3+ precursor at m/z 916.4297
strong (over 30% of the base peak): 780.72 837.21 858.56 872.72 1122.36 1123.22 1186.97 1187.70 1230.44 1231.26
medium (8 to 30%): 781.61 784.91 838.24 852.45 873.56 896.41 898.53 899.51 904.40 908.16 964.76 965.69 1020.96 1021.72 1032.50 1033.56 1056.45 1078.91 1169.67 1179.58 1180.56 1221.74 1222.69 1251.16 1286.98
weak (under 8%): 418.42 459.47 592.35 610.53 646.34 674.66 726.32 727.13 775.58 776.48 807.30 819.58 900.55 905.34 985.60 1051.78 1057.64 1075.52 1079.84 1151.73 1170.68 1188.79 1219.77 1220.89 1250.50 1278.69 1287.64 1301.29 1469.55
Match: SELANMESNSGTTFVFDPSSLDIGTK, probability 0.90
Modified residues: none | Precursor mass error: +1.1 ppm | Cleavages seen: 8 of 25 | Observed mass: 2746.267 Da | Order not shown by the fragments: S1-F14, S19-D22, I23-G24
Interpreted peaks: 418.42: y4 | 459.47: y9++ | 726.32: b14-H2O++ | 784.91: b15++ | 858.56: b16++ | 899.51: y9-H2O | 964.76: b18++ | 1032.50: y10 | 1033.56: y10 iso1 | 1179.58: y11 | 1180.56: y11 iso1 | 1221.74: b12 or b23++ | 1250.50: b24++ | 1278.69: y12 | 1301.29: b25++ | 1469.55: b14

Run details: The study covers Bathymodiolus thermophilus and Bathymodiolus azoricus. Conditions of this sample: material: gill tissue. The digesting enzyme was trypsin. Low-resolution MS/MS; allow 0.5 m/z on fragment masses.